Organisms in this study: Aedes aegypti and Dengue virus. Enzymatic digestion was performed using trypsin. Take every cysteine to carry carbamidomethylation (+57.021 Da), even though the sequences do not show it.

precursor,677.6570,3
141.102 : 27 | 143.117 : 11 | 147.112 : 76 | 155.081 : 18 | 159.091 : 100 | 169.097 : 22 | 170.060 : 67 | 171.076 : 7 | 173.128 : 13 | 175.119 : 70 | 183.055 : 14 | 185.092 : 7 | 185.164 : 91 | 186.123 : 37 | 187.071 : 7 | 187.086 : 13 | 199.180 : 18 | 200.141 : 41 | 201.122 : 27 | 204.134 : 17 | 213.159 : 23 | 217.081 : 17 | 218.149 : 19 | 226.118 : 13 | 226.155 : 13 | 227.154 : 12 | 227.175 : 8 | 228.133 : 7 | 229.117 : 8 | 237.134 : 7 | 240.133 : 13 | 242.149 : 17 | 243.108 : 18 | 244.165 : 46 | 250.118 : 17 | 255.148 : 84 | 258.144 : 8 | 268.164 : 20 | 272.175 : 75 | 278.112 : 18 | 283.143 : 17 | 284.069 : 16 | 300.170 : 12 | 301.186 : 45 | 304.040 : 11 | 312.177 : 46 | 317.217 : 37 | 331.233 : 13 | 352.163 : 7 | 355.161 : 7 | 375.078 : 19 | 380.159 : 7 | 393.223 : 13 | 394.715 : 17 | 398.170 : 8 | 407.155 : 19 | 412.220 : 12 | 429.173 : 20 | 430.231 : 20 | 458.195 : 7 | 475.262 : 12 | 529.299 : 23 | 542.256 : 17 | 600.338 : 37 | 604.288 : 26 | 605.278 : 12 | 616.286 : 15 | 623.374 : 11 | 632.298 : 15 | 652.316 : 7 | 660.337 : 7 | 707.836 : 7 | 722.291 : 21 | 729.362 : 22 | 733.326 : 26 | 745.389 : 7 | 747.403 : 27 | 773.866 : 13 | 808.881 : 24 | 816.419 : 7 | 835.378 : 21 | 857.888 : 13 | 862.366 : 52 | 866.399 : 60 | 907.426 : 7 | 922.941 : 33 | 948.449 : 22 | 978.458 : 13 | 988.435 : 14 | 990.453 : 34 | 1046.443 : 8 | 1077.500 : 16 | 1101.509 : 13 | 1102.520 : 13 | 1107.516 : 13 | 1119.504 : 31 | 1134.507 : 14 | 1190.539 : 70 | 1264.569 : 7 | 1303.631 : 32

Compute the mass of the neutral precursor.
2029.949 Da, i.e. (m/z − 1.00728) × 3.

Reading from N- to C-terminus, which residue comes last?
Arginine, written R.

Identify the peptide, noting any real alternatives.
{"WLDANQLAEKEEYEHR": "confident, 99%"}

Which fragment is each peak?
159.091 (W immonium), 175.119 (y1), 272.175 (a2), 300.170 (b2), 312.177 (y2), 429.173 (DANQ internal), 604.288 (y4), 652.316 (y10++), 707.836 (y11-NH3++), 733.326 (y5), 808.881 (y13++), 857.888 (y14-NH3++), 862.366 (y6), 866.399 (y14++), 922.941 (y15++), 990.453 (y7), 1119.504 (y8), 1190.539 (y9), 1303.631 (y10)

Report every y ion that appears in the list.
y1, y2, y4, y5, y6, y7, y8, y9, y10, y13, y14 and y15.

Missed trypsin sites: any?
1 missed: after K10.

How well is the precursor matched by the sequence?
Computed m/z 677.6571, giving -0.1 ppm error.